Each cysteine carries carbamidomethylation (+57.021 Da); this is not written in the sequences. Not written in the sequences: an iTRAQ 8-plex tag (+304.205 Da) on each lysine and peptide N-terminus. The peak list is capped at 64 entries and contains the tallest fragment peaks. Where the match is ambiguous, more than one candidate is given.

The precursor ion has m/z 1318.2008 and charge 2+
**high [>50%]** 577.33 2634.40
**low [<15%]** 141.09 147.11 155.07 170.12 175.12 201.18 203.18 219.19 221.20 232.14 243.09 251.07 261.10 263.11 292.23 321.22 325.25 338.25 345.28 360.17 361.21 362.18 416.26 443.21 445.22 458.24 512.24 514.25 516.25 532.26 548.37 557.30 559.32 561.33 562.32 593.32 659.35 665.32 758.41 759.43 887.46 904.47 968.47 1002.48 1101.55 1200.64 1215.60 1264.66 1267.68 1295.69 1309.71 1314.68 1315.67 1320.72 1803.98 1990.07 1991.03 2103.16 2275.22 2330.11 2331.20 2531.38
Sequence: FAQLELSRAGLEQELEAGVGGR at M+1
ID confidence: 70%
Close rivals: DLM[+15.9949]AWSRRVVVNELNNGVSR - 5%; other - 25%
Precursor neutral mass: 2634.387 Da (M+1 peak)
Marked peaks (top candidate): 175.12 y1, 232.14 y2, 758.41 y8, 887.46 y9, 1314.68 y13, 1990.07 b15

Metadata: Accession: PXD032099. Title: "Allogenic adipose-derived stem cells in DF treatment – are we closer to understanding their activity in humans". Source species: Homo sapiens. A non-randomized clinical trial compared topical allogeneic adipose-derived stem cells in fibrin gel with fibrin gel alone for neuropathic diabetic foot ulcers. Wound scrapings from a subset of patients in each group were collected before (day 0) and one week after (day 7) application and profiled by iTRAQ proteomics to find proteins linked to healing. Sample details: material: wound scraping; clinical group: neuropathic diabetic foot ulcer. Peptides were generated by digestion with trypsin. Which instrument? Q Exactive. Fragment peaks have been charge-reduced to 1+ wherever their charge could be determined.